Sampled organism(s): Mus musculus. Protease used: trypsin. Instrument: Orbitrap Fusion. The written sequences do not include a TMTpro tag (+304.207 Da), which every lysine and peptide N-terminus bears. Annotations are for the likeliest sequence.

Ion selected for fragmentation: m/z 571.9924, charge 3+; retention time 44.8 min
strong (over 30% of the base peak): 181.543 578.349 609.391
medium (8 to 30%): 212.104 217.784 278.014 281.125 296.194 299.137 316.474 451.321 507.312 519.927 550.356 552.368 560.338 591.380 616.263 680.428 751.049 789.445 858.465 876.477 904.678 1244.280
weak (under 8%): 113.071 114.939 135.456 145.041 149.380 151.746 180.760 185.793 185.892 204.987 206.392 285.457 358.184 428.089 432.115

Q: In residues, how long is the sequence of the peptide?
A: Number of residues: 13.

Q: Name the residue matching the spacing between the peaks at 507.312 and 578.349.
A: For a gap of 71.037, the match is alanine (A), with residue mass 71.037.

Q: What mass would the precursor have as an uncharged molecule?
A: 1712.955 Da, found by subtracting 1.00728 from the m/z and multiplying the difference by 3.

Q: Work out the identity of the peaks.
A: {"int PGG": 212.104, "y3-18(2+)": 296.194, "int PGGS": 299.137, "y1": 451.321, "b2": 507.312, "a3": 550.356, "y2": 552.368, "b3-18": 560.338, "b3": 578.349, "y3-18": 591.380, "y3": 609.391, "y4": 680.428, "b6": 789.445, "b7-18": 858.465, "b7": 876.477}

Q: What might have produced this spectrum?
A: TTAPGGSASAGTK 99%

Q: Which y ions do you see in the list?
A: y1, y2, y3 and y4.